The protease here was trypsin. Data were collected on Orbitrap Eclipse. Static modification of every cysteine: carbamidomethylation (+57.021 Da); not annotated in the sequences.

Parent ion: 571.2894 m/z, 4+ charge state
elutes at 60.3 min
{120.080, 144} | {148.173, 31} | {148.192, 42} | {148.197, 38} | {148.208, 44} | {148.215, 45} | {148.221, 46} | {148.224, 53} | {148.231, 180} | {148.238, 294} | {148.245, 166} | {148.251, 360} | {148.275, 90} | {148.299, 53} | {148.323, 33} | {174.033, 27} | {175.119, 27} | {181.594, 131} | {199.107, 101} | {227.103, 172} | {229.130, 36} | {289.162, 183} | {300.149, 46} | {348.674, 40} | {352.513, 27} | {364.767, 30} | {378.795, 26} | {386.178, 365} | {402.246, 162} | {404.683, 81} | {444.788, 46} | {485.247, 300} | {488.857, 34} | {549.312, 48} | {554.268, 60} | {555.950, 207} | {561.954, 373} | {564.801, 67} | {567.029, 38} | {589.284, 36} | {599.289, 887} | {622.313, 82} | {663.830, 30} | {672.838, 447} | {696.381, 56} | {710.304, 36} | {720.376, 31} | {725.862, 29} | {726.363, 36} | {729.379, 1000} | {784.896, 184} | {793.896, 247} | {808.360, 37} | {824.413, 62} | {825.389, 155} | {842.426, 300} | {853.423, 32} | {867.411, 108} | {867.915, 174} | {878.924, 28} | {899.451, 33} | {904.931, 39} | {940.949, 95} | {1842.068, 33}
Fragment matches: 175.119: y1; 289.162: y3; 402.246: y4; 549.312: y5; 696.381: y6; 564.801: y9^2; 622.313: y10^2; 672.838: y11^2; 729.379: y12^2; 842.426: y14^2; 561.954: y14^3; 899.451: y15^2; 386.178: b3; 485.247: b4; 599.289: b5; 300.149: b5^2; 348.674: b6^2; 825.389: b7; 867.411: b14^2; 940.949: b15^2; 663.830: y11-H2O^2; 720.376: y12-H2O^2; 784.896: y13-H2O^2; 808.360: b7-NH3; 404.683: b7-NH3^2; 567.029: precursor-NH3^4; 199.107: PE-CO internal; 227.103: PE internal; 120.080: immonium F; 867.915: b14^2+i
ID: RNDVNPEITDRFEFFIGGR (confidence 99%)
Modifications: none; Chemical formula: C101H152N30O31; Calculated mass: 2281.1240 Da; Cleavages seen: 13 of 18; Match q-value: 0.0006; Neutral mass: 2281.128 Da